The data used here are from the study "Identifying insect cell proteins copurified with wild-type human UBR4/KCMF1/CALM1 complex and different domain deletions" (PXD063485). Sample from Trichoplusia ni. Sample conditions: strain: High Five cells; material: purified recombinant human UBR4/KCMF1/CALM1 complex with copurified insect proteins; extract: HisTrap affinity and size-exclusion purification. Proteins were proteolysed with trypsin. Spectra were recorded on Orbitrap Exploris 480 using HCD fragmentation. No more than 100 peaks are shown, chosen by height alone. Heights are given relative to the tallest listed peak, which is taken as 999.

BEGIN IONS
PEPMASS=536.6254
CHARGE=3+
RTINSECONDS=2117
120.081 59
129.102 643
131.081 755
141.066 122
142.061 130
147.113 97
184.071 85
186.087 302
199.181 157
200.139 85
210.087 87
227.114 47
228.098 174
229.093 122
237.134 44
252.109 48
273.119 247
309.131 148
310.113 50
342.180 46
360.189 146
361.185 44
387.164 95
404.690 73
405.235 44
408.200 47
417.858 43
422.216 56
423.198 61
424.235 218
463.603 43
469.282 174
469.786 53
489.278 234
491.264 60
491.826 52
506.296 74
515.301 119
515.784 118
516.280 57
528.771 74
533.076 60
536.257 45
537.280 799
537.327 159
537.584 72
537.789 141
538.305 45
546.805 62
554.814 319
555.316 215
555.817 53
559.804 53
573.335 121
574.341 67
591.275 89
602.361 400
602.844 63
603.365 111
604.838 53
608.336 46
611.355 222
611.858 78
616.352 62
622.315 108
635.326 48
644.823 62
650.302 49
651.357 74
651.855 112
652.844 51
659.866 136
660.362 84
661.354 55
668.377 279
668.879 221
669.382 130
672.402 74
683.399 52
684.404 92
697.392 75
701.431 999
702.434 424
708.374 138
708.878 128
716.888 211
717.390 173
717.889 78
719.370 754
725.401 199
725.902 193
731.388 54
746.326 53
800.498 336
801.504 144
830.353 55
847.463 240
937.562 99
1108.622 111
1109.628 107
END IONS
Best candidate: (+57.02)-TNNLGNHVVIARDK (confidence 85%)
Chemical formula: C67H114N24O22 | Calculated monoisotopic mass: 1606.8540 Da | Source protein: Large ribosomal subunit protein eL22 (LOC113495020, A0A7E5VM49) | Position in protein: 73-86 | Precursor neutral mass: 1606.854 Da | Stretches of unproven order: G5-N6, A11-D13
Peak assignments: 147.113: y1 +K, 489.278: y4 +ARD, 602.361: y5 +I, 701.431: y6 +V, 800.498: y7 +V, 937.562: y8 +H, 469.282: y8(2+), 1108.622: y10 +GN, 554.814: y10(2+), 611.355: y11(2+) +L, 668.377: y12(2+) +N, 725.401: y13(2+) +N, 273.119: b2 +(+57.02)-TN, 387.164: b3 +N, 404.690: b7(2+), 731.388: b13(2+), 129.102: y1-18, 684.404: y6-17, 602.844: y11-17(2+), 659.866: y12-17(2+), 716.888: y13-17(2+), 131.081: a1, 229.093: int NN, 237.134: int HV, 252.109: int NH, 309.131: int GNH, 342.180: int NNL, 408.200: int GNHV, 422.216: int LGNH, 469.786: y8(2+)+i, 555.316: y10(2+)+i, 555.817: y10(2+)+2i, 603.365: y5+i, 611.858: y11(2+)+i, 660.362: y12-17(2+)+i, 668.879: y12(2+)+i, 669.382: y12(2+)+2i, 702.434: y6+i, 717.390: y13-17(2+)+i, 717.889: y13-17(2+)+2i, 725.902: y13(2+)+i, 801.504: y7+i, 1109.628: y10+i